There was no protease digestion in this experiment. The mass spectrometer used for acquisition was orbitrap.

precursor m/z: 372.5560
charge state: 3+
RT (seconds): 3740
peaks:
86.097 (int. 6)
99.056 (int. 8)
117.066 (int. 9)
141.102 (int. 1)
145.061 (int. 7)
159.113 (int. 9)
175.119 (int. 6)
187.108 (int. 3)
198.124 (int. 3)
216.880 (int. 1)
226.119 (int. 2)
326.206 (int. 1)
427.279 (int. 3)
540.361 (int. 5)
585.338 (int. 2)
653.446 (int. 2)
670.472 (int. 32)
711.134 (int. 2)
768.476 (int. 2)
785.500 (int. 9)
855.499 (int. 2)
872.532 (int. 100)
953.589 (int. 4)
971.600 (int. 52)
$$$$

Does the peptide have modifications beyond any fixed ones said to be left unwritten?
No, none.

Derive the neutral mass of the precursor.
M = (m/z − 1.00728) × 3 = 1114.646 Da.

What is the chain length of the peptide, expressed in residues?
It contains 10 residues.

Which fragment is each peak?
175.119 y1, 670.472 y5, 785.500 y6, 872.532 y7, 971.600 y8, 145.061 b2, 427.279 y3-NH3, 540.361 y4-NH3, 653.446 y5-NH3, 768.476 y6-NH3, 855.499 y7-NH3, 953.589 y8-H2O, 226.119 b3-H2O, 117.066 a2, 159.113 internal SV-CO, 187.108 internal SV, 86.097 Imm-L/I

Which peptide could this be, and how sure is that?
{"GSVSDIIRLR": "very high"}

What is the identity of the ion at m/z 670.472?
It is y5 at m/z 670.472: the last 5 residues (IIRLR), charge 1+.

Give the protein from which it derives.
Serine/threonine-protein kinase 3 (STK3, Q13188), residues 105 to 114; the same sequence is also encoded elsewhere (other genes: 1).